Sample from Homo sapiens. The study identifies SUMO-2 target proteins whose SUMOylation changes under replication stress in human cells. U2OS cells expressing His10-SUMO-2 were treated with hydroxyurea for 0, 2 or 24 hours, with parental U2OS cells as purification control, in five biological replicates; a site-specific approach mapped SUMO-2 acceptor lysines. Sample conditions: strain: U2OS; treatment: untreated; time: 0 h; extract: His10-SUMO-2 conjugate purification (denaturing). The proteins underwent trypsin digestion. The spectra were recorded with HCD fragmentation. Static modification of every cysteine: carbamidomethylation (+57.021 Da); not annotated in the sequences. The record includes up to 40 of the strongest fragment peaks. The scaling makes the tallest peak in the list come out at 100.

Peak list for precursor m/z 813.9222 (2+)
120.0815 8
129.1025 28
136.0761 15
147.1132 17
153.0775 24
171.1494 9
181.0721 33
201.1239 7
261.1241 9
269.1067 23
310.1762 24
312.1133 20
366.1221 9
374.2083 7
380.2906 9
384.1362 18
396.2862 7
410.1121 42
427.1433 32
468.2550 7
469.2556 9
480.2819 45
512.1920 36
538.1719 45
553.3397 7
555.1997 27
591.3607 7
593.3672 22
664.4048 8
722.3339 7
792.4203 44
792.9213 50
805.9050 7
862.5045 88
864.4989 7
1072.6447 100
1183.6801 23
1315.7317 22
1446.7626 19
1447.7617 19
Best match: [Carbamyl]-HMDQPLPTAIGLYK
Estimated confidence: firm
Calculated mass: 1625.8236 Da | Precursor mass error: +3.9 ppm | Cleavages seen: 10 of 13
Labelled peaks:
120.0815 8 ?
129.1025 28 y1-H2O
136.0761 15 imm(Y)
147.1132 17 y1
153.0775 24 a1
171.1494 9 ?
181.0721 33 b1
201.1239 7 ?
261.1241 9 ?
269.1067 23 ?
310.1762 24 y2
312.1133 20 b2
366.1221 9 ?
374.2083 7 ?
380.2906 9 ?
384.1362 18 ?
396.2862 7 ?
410.1121 42 ?
427.1433 32 b3
468.2550 7 ?
469.2556 9 ?
480.2819 45 y4
512.1920 36 ?
538.1719 45 b4-NH3
553.3397 7 int. PTAIGL
555.1997 27 b4
591.3607 7 ?
593.3672 22 y5
664.4048 8 y6
722.3339 7 ?
792.4203 44 ?
792.9213 50 ?
805.9050 7 ?
862.5045 88 y8
864.4989 7 ?
1072.6447 100 y10
1183.6801 23 y11-NH3
1315.7317 22 y12
1446.7626 19 y13
1447.7617 19 y13+i